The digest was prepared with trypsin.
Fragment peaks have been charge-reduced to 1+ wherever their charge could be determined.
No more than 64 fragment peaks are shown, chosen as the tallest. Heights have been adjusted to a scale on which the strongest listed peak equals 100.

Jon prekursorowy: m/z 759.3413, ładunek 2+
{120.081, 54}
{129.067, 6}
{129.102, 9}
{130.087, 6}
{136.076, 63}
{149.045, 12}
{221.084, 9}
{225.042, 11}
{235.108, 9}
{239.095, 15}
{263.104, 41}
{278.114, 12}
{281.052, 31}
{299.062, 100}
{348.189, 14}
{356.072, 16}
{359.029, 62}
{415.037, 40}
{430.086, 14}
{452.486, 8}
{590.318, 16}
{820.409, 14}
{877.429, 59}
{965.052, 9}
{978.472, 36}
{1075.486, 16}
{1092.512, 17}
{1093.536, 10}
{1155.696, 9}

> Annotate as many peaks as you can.
348.189 y3 +SNK
590.318 y5 +LE
820.409 y7 +TE
877.429 y8 +G
978.472 y9 +T
1092.512 y10 +N
263.104 b2 +FD
129.102 y1-H2O
130.087 y1-NH3
1075.486 y10-NH3
235.108 a2
278.114 internal YN
120.081 imm(F)
136.076 imm(Y)

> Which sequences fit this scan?
  FDYNTGTELESNK (prob. 99%)

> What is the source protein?
Serine-threonine kinase receptor-associated protein (LOC118264082, A0A2H1VA67, Spodoptera frugiperda), residues 252 to 264 (shared; other genes: 1).

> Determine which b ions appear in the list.
b2.

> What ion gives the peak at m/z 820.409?
Assignment for m/z 820.409: y7, i.e. the last 7 residues (TELESNK), charge 1+.

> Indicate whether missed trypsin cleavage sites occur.
No, none.